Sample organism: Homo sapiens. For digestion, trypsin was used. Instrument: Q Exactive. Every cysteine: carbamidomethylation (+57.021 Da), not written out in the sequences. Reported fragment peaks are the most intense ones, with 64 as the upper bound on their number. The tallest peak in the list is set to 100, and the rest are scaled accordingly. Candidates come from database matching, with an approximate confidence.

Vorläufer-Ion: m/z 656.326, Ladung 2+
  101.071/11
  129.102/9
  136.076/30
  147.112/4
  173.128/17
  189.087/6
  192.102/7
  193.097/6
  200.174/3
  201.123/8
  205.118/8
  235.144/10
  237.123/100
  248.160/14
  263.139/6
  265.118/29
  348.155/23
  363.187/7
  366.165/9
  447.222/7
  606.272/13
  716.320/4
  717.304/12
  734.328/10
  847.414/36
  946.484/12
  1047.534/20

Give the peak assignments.
y1 +K: 147.112
y2 +T: 248.160
y3 +D: 363.187
y5 +NE: 606.272
y6 +Q: 734.328
y7 +L: 847.414
y8 +V: 946.484
y9 +T: 1047.534
b2 +TY: 265.118
b3 +T: 366.165
y1-18: 129.102
y6-18: 716.320
y6-17: 717.304
b3-18: 348.155
b4-18: 447.222
a2: 237.123
int TV-28: 173.128
int TV: 201.123
imm Q: 101.071
imm Y: 136.076

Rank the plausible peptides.
#1 TYTVLQNEDTK | very strong

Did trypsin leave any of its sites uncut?
No, none.

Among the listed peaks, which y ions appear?
y1, y2, y3, y5, y6, y7, y8 and y9.